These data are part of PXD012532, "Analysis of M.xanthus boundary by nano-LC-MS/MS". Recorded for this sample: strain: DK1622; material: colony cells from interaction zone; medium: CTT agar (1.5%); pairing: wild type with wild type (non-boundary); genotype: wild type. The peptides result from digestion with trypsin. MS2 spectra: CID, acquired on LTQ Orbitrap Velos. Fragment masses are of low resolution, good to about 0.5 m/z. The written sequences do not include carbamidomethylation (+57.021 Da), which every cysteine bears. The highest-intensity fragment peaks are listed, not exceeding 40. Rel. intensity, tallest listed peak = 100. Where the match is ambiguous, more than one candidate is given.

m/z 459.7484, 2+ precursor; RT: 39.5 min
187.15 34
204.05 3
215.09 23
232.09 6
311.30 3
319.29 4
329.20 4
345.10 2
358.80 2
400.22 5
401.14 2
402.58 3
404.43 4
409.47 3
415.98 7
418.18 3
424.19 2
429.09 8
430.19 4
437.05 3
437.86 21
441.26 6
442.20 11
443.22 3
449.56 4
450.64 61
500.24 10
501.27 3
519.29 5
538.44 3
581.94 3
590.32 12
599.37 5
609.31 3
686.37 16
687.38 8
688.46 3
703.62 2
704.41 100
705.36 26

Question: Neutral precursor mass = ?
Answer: Neutral mass: 917.482 Da; formula: (m/z − 1.00728) × 2.

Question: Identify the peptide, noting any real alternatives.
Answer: TLNADGSLK
Posterior probability: 99%

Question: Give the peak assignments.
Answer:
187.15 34 a_2
204.05 3 unassigned
215.09 23 b_2
232.09 6 unassigned
311.30 3 b_3-H2O
319.29 4 unassigned
329.20 4 unassigned
345.10 2 unassigned
358.80 2 unassigned
400.22 5 b_4
401.14 2 unassigned
402.58 3 unassigned
404.43 4 unassigned
409.47 3 unassigned
415.98 7 unassigned
418.18 3 unassigned
424.19 2 unassigned
429.09 8 unassigned
430.19 4 unassigned
437.05 3 unassigned
437.86 21 unassigned
441.26 6 unassigned
442.20 11 unassigned
443.22 3 unassigned
449.56 4 unassigned
450.64 61 precursor-H2O 2+
500.24 10 unassigned
501.27 3 unassigned
519.29 5 y_5
538.44 3 unassigned
581.94 3 unassigned
590.32 12 y_6
599.37 5 unassigned
609.31 3 unassigned
686.37 16 y_7-H2O
687.38 8 unassigned
688.46 3 unassigned
703.62 2 unassigned
704.41 100 y_7
705.36 26 y_7 isotope

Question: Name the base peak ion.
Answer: m/z 704.41 represents y_7, namely the last 7 residues (NADGSLK), charge 1+.